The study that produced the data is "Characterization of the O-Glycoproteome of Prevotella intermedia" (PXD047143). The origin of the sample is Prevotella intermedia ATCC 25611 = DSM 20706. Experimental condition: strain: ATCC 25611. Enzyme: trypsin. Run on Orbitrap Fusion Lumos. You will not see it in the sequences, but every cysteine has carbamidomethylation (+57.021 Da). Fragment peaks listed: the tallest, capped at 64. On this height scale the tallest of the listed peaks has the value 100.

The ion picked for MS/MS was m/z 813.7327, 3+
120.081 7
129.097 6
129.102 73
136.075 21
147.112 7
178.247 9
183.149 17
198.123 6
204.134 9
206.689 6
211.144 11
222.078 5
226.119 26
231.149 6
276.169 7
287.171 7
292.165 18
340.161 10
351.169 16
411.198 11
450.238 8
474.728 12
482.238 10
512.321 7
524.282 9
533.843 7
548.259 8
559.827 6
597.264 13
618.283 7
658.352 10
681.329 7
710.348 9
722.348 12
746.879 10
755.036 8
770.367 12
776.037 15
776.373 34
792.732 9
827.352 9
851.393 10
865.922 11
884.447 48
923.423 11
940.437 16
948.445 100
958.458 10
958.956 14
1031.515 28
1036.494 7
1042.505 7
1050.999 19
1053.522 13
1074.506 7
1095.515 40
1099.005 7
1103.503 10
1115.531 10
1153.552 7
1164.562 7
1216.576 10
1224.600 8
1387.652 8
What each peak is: immonium F 120.081; y1-H2O 129.102; immonium Y 136.075; y1 147.112; a2 183.149; internal PQ-CO 198.123; y2 204.134; b2 211.144; internal PQ 226.119; internal KF 276.169; y3-CH4SO 287.171; internal YK 292.165; internal PQN 340.161; y3 351.169; internal PQNA 411.198; y4 450.238; y9^2 474.728; internal PQNAA 482.238; b5 524.282; y10^2 548.259; internal PQNAAD 597.264; y7-CH4SO 658.352; b7 710.348; y7 722.348; y21^3 776.037; y21^3 13C 776.373; y8 851.393; y9-CH4SO 884.447; b9 940.437; y9 948.445; y17^2 958.458; y17^2 13C 958.956; y10-CH4SO 1031.515; b10-NH3 1036.494; y19^2 1050.999; b10 1053.522; y10 1095.515; b11 1216.576
ID: LPQNAADTELYKFPEGTNVM[+15.9949]GK (99%)
Elemental formula: C107H167N27O36S
Calculated monoisotopic mass: 2438.1788 Da
Intensity explained: 77%
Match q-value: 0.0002
Measured neutral mass: 2438.176 Da
Termini: one end was not made by the enzyme
Stretches of unproven order: N4-A5, A6-D7, T8-E9, G16-N18